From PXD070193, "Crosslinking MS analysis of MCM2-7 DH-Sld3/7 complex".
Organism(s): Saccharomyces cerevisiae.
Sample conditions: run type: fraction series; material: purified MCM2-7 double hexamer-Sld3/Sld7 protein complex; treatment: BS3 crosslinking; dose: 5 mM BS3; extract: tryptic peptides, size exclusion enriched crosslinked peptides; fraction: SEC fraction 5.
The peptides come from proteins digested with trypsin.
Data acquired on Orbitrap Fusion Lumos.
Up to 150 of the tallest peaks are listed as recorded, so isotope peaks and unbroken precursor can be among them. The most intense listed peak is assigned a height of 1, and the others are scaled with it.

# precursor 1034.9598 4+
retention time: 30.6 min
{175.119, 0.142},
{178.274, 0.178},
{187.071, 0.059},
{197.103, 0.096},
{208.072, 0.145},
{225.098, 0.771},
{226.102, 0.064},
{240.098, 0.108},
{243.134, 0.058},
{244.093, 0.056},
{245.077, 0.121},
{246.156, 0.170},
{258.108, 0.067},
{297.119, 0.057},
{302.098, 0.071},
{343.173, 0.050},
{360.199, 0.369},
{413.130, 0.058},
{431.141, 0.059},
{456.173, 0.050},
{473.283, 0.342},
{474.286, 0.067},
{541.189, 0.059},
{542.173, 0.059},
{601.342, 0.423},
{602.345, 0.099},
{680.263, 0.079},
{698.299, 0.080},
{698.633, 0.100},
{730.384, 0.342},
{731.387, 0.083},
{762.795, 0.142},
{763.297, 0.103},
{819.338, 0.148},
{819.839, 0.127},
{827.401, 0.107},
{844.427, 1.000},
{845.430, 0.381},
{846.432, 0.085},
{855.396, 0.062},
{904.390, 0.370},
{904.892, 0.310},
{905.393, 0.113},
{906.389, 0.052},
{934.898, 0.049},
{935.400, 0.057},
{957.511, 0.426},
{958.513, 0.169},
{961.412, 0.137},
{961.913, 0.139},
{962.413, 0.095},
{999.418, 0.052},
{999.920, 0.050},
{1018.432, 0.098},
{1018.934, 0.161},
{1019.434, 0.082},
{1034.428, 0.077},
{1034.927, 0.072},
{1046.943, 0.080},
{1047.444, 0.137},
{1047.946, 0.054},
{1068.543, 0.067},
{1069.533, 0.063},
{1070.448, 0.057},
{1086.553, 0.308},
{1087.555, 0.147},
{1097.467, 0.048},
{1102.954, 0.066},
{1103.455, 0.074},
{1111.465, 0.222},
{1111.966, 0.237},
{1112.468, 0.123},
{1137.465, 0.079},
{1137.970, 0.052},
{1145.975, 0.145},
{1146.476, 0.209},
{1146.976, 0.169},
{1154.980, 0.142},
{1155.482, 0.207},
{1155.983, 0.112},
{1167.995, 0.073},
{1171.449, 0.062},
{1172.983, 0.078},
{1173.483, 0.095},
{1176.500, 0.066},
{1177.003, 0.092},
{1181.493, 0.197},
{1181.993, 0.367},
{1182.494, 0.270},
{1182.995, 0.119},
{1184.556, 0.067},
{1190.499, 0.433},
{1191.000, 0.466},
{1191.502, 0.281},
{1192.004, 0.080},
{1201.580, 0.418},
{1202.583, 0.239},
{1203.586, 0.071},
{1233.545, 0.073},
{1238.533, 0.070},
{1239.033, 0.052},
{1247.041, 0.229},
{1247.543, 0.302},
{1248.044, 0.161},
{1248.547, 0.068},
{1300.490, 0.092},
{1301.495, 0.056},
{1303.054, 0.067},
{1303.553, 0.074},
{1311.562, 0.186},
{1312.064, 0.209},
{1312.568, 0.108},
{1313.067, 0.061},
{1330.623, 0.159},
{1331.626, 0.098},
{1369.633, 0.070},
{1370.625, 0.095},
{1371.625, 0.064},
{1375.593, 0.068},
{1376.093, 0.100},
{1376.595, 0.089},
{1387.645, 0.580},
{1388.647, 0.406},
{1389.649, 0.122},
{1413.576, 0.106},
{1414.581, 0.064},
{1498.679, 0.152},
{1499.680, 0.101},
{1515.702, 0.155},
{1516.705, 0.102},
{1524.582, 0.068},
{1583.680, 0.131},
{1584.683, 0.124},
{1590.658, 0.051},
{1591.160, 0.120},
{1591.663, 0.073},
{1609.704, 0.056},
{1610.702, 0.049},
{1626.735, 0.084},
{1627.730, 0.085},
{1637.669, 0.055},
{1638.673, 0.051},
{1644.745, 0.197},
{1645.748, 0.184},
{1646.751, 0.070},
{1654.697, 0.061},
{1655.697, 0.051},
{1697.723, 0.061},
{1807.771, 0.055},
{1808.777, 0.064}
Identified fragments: 175.119 (y1 +R) | 246.156 (y2 +A) | 360.199 (y3 +N) | 473.283 (y4 +L) | 601.342 (y5 +Q) | 730.384 (y6 +E) | 844.427 (y7 +N) | 957.511 (y8 +I) | 1086.553 (y9 +E) | 1201.580 (y10 +D) | 1330.623 (y11 +E) | 1387.645 (y12 +G) | 1515.702 (y13 +Q) | 1644.745 (y14 +E) | 225.098 (b2 +SH) | 680.263 (b6) | 1524.582 (b13) | 762.795 (b13^2) | 1637.669 (b14 +L) | 819.338 (b14^2) | 1807.771 (b15 +K[+42.0106]) | 904.390 (b15^2) | 961.412 (b16^2 +N) | 1018.432 (b17^2 +N) | 1046.943 (b18^2 +G) | 698.299 (b18^3) | 1111.465 (b19^2 +E) | 1154.980 (b20^2 +S) | 1190.499 (b21^2 +A) | 1247.041 (b22^2 +I) | 1311.562 (b23^2 +E) | 1375.593 (b24^2 +Q) | 1590.658 (b28^2) | 343.173 (y3-17) | 827.401 (y7-17) | 1068.543 (y9-18) | 1069.533 (y9-17) | 1184.556 (y10-17) | 1369.633 (y12-18) | 1370.625 (y12-17) | 1498.679 (y13-17) | 1626.735 (y14-18) | 1102.954 (b19-17^2) | 1145.975 (b20-18^2) | 1181.493 (b21-18^2) | 1181.993 (b21-17^2) | 1238.533 (b22-17^2) | 1303.054 (b23-17^2) | 197.103 (a2) | 187.071 (int(EG)) | 240.098 (int(EQ-18)) | 243.134 (int(EL)) | 244.093 (int(EN)) | 245.077 (int(DE)) | 258.108 (int(EQ)) | 302.098 (int(GED)) | 431.141 (int(GEDE)) | 456.173 (int(PEND)) | 226.102 (b2 iso1) | 474.286 (y4 iso1) | 602.345 (y5 iso1) | 698.633 (b18^3 iso1) | 731.387 (y6 iso1) | 763.297 (b13^2 iso1) | 819.839 (b14^2 iso1) | 845.430 (y7 iso1) | 846.432 (y7 iso2) | 904.892 (b15^2 iso1) | 905.393 (b15^2 iso2) | 958.513 (y8 iso1) | 961.913 (b16^2 iso1) | 962.413 (b16^2 iso2) | 1018.934 (b17^2 iso1) | 1019.434 (b17^2 iso2) | 1047.444 (b18^2 iso1) | 1047.946 (b18^2 iso2) | 1087.555 (y9 iso1) | 1103.455 (b19-17^2 iso1) | 1111.966 (b19^2 iso1) | 1112.468 (b19^2 iso2) | 1146.476 (b20-18^2 iso1) | 1146.976 (b20-18^2 iso2) | 1155.482 (b20^2 iso1) | 1155.983 (b20^2 iso2) | 1182.494 (b21-17^2 iso1) | 1182.995 (b21-17^2 iso2) | 1191.000 (b21^2 iso1) | 1191.502 (b21^2 iso2) | 1192.004 (b21^2 iso3) | 1202.583 (y10 iso1) | 1203.586 (y10 iso2) | 1239.033 (b22-17^2 iso1) | 1247.543 (b22^2 iso1) | 1248.044 (b22^2 iso2) | 1248.547 (b22^2 iso3) | 1303.553 (b23-17^2 iso1) | 1312.064 (b23^2 iso1) | 1312.568 (b23^2 iso2) | 1313.067 (b23^2 iso3) | 1331.626 (y11 iso1) | 1371.625 (y12-17 iso1) | 1376.093 (b24^2 iso1) | 1376.595 (b24^2 iso2) | 1388.647 (y12 iso1) | 1389.649 (y12 iso2) | 1499.680 (y13-17 iso1) | 1516.705 (y13 iso1) | 1591.160 (b28^2 iso1) | 1591.663 (b28^2 iso2) | 1627.730 (y14-18 iso1) | 1638.673 (b14 iso1) | 1645.748 (y14 iso1) | 1646.751 (y14 iso2) | 1808.777 (b15 iso1)
Sequence: SHPENDEDREGEELK[+42.0106]NNGESAIEQGEDEINEQLNAR
Confidence: good
Calculated mass: 4135.8075 Da
Precursor mass error: +0.6 ppm
Neutral mass: 4135.810 Da